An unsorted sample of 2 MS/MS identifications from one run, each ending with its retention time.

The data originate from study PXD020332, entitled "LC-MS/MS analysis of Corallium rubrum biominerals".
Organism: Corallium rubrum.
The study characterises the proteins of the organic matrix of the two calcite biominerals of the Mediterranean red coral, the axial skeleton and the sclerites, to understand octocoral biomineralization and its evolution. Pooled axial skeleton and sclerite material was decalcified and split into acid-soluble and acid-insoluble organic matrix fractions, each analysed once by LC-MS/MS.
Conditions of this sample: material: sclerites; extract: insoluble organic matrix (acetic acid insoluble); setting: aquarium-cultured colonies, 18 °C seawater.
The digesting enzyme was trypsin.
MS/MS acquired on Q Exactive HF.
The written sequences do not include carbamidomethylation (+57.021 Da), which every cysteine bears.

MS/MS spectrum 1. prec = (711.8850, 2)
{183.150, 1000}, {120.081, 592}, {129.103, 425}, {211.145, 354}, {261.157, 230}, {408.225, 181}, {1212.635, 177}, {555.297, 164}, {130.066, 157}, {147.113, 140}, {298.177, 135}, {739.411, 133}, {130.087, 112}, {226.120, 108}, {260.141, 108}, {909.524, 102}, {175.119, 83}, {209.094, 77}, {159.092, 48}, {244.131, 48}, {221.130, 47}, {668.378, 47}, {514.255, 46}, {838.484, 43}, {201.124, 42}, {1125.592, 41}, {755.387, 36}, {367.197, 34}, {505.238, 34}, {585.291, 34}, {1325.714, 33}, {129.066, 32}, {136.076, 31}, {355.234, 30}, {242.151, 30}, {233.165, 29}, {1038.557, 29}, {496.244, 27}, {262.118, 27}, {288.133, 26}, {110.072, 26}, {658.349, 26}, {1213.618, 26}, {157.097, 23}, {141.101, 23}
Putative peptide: PLSSEAVALFFNK
Probability: 0.99
Assigned peaks: imm. F at 120.081 | y1-18 at 129.103 | y1-17 at 130.087 | y1 at 147.113 | a2 at 183.150 | internal-LS at 201.124 | b2 at 211.145 | internal-AVA at 242.151 | y2-17 at 244.131 | y2 at 261.157 | internal-FN at 262.118 | b3 at 298.177 | internal-AVAL at 355.234 | b4-18 at 367.197 | y3 at 408.225 | b5-18 at 496.244 | b5 at 514.255 | y4 at 555.297 | b6 at 585.291 | y5 at 668.378 | y6 at 739.411 | b8 at 755.387 | y7 at 838.484 | y8 at 909.524 | y9 at 1038.557 | y10 at 1125.592 | y11 at 1212.635 | y12 at 1325.714
RT: 33.6 min

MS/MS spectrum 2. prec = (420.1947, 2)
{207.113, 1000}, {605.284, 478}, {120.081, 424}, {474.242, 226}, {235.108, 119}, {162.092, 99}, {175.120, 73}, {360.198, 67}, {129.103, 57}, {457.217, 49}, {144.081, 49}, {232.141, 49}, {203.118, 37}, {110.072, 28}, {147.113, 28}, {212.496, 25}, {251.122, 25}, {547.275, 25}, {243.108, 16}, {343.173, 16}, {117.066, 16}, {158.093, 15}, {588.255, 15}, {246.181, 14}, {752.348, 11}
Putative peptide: SFMNQGR
Probability: 0.99
Assigned peaks: imm. F at 120.081 | y1-17 at 158.093 | y1 at 175.120 | a2 at 207.113 | y2 at 232.141 | b2 at 235.108 | internal-NQ at 243.108 | y3-17 at 343.173 | y3 at 360.198 | y4-17 at 457.217 | y4 at 474.242 | y5-17 at 588.255 | y5 at 605.284 | y6 at 752.348
RT: 8.8 min